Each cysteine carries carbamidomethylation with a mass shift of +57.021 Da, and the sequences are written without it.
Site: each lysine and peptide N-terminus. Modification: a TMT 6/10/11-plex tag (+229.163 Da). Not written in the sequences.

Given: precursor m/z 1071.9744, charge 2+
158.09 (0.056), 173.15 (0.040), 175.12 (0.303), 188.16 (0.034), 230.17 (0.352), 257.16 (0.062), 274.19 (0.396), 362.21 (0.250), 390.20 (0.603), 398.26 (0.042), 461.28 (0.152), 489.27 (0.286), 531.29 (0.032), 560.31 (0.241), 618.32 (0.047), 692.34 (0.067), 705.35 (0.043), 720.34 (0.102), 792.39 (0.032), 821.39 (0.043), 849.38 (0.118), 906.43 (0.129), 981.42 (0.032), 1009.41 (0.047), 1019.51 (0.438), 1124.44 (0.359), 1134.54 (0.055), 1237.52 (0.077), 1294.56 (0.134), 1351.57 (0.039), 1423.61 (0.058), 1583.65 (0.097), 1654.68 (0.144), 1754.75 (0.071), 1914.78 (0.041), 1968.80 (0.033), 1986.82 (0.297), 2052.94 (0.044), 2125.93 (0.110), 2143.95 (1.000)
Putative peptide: CVACECDLGGSSSGAEVR, probability 0.99
Mods: only the fixed ones
Matched intensity: 72%
Neutral mass: 2141.934 Da
Order not fixed by the main ion series: G14-E16
Marked peaks: 158.09 -> y1-NH3, 175.12 -> y1, 230.17 -> intact tag, 257.16 -> y2-NH3, 274.19 -> y2, 362.21 -> a1, 390.20 -> b1, 461.28 -> a2, 489.27 -> b2, 531.29 -> y5, 560.31 -> b3, 618.32 -> y6, 692.34 -> a4, 705.35 -> y7, 720.34 -> b4, 792.39 -> y8, 821.39 -> a5, 849.38 -> b5, 906.43 -> y10, 981.42 -> a6, 1009.41 -> b6, 1019.51 -> y11, 1124.44 -> b7, 1134.54 -> y12, 1237.52 -> b8, 1351.57 -> b10, 1423.61 -> y14, 1583.65 -> y15, 1654.68 -> y16

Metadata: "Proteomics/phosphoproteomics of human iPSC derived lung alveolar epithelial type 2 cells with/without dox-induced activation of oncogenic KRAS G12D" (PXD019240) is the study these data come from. Organism of origin: Homo sapiens. Conditions of this sample: strain: iPSC line with NKX2-1 GFP and SFTPC tdTomato reporters; material: iPSC-derived alveolar epithelial type 2 cells; genotype: doxycycline-inducible KRAS G12D in AAVS1; extract: whole proteome; tmt mix: doxycycline vs vehicle. Cleavage enzyme: trypsin. The instrument used was Q Exactive HF-X. Fragments with a clear isotope pattern were recalculated as singly charged ions.